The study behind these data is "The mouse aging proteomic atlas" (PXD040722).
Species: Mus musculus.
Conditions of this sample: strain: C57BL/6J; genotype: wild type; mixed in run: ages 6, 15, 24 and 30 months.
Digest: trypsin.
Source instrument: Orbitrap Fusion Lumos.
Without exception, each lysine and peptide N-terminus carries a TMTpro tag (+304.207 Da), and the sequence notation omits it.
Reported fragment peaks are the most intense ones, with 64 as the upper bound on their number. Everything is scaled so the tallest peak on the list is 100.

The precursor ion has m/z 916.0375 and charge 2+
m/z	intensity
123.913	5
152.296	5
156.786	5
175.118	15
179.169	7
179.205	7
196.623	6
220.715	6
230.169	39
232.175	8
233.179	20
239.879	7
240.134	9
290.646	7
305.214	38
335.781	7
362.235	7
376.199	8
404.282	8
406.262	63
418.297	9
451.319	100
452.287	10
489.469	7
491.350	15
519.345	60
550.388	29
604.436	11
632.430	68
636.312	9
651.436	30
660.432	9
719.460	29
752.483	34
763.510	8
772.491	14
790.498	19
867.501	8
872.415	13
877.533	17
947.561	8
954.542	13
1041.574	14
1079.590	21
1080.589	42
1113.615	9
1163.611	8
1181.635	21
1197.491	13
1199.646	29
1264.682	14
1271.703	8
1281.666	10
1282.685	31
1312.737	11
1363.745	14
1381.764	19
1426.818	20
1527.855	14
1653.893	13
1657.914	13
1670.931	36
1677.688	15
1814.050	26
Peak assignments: 451.32 y1, 550.39 y2, 651.44 y3, 752.48 y4, 867.50 y5, 954.54 y6, 1041.57 y7, 1199.65 y9, 1312.74 y10, 406.26 b1, 519.35 b2, 632.43 b3, 719.46 b4, 790.50 b5, 877.53 b6, 1079.59 b8, 1181.64 y9-H2O, 772.49 b5-H2O, 491.35 a2, 604.44 a3, 305.21 tag ion
Best hit: TLISASSDTTVK (99%)
Theoretical neutral mass: 1830.0595 Da; Explained intensity: 54%; Backbone bonds with an ion: 11 of 11; Organism: Mus musculus; Precursor neutral mass: 1830.060 Da; Order not fixed by the main ion series: none